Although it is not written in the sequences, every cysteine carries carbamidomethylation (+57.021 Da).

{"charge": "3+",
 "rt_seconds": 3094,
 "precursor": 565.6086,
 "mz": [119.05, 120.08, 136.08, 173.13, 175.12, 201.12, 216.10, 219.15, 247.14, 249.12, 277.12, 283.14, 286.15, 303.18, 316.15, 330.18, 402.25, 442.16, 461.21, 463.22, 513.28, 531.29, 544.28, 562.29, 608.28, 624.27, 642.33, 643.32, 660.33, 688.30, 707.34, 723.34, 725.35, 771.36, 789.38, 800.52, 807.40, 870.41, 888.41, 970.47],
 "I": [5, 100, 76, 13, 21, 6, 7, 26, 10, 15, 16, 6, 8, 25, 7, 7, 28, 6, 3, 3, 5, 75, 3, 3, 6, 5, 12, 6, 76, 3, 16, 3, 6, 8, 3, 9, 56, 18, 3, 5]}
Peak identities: 175.12 -> y1; 303.18 -> y2; 402.25 -> y3; 531.29 -> y4; 660.33 -> y5; 807.40 -> y6; 970.47 -> y7; 247.14 -> b2; 562.29 -> b5; 725.35 -> b6; 888.41 -> b7; 286.15 -> y2-17; 513.28 -> y4-18; 642.33 -> y5-18; 330.18 -> b3-18; 544.28 -> b5-18; 707.34 -> b6-18; 870.41 -> b7-18; 219.15 -> a2; 173.13 -> internal-TV-28; 201.12 -> internal-TV; 249.12 -> internal-FT; 277.12 -> internal-FE; 316.15 -> internal-TVD; 442.16 -> internal-DYY; 463.22 -> internal-FTVD; 120.08 -> F immonium; 136.08 -> Y immonium
Candidates, best first:
#1 VFTVDYYFEEVQR, near certain, 99%
Modified residues: none
Theoretical neutral mass: 1693.7988 Da
Precursor mass error: +3.1 ppm
Matched intensity: 91%
Protein match: Copine-7 (CPNE7, Q9UBL6)
Residues: 76-88
Protein's organism: Homo sapiens
Neutral mass: 1693.804 Da

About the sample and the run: The sample under study is from Homo sapiens. The proteins underwent trypsin digestion. MS/MS fragmentation: HCD.